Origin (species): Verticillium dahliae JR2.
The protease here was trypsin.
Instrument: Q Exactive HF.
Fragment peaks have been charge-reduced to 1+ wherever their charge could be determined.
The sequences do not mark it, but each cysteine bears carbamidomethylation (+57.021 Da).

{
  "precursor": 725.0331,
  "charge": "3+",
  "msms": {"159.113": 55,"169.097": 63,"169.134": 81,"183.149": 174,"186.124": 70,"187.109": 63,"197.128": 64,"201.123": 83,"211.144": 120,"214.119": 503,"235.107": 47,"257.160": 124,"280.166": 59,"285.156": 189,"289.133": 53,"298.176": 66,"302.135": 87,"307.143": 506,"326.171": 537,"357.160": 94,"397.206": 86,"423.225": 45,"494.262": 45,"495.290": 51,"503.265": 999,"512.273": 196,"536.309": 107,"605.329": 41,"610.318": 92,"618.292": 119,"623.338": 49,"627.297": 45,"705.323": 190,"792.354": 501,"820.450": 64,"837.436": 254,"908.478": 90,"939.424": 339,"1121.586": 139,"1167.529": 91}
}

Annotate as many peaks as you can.
307.143 = y2 +CK, 503.265 = y4 +PV, 618.292 = y5 +D, 705.323 = y6 +S, 792.354 = y7 +S, 939.424 = y8 +F, 1167.529 = y10 +DL, 214.119 = b3 +GGV, 285.156 = b4 +A, 495.290 = b6 +PL, 610.318 = b7 +D, 820.450 = b9 +PI, 1121.586 = b12 +SVD, 289.133 = y2-H2O, 186.124 = a3, 257.160 = a4, 159.113 = internal-SV-CO, 169.097 = internal-AP, 169.134 = internal-PV-CO, 183.149 = internal-PL-CO, 187.109 = internal-SV, 197.128 = internal-PV, 201.123 = internal-IS, 211.144 = internal-PL, 235.107 = internal-FS, 280.166 = internal-PIS-H2O, 298.176 = internal-PIS, 302.135 = internal-SVD, 326.171 = internal-PLD, 357.160 = internal-PVC, 397.206 = internal-APLD, 423.225 = internal-PLDP, 512.273 = internal-PISVD, 536.309 = internal-PLDPI, 623.338 = internal-PLDPIS

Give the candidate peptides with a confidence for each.
  GGVAPLDPISVDLFSSDPVCK (0.99)

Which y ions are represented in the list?
y2, y4, y5, y6, y7, y8 and y10.

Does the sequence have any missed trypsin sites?
None.